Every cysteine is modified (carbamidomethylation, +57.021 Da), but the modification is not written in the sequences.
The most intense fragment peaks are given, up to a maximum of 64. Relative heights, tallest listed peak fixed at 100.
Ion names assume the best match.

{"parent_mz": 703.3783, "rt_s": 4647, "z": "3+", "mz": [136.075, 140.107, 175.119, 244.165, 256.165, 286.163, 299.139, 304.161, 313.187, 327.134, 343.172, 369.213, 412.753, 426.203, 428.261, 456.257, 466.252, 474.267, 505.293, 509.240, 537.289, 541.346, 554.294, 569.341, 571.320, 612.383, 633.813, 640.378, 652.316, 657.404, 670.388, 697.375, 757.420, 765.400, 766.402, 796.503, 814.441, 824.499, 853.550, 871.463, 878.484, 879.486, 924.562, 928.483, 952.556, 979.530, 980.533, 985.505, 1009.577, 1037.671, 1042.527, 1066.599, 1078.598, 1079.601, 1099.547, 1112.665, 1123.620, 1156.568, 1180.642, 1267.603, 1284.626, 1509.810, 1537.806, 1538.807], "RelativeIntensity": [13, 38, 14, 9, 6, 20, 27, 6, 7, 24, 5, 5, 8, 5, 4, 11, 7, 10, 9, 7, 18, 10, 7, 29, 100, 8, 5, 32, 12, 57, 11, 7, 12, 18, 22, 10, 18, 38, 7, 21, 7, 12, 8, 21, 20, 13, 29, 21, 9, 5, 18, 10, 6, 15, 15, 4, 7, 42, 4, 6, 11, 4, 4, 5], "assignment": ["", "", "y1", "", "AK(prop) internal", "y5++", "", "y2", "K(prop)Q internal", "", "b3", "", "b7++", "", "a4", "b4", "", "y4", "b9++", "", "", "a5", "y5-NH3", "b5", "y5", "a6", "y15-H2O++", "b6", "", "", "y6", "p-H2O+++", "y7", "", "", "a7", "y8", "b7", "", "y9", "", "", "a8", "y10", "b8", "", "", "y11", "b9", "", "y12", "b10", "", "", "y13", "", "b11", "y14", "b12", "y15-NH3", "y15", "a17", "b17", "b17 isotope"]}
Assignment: RGEIIAK(prop)QGGGGGGGSVPGIER
P(correct): 0.90
PTMs: propionylation on K7
Calculated monoisotopic mass: 2107.1134 Da
Precursor mass error: -0.2 ppm
Intensity explained: 63%
Observed mass: 2107.113 Da

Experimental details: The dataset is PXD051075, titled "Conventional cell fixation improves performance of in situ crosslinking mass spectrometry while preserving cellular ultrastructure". The study's record names Escherichia coli and Homo sapiens. Conditions of this sample: strain: A549; material: cells; treatment: 4% formaldehyde fixation; dose: 1 mM labeling reagent; time: 30 min labeling; medium: Ham's F-12K with 10% FBS. Protease used: trypsin. Acquired on Orbitrap Eclipse with HCD.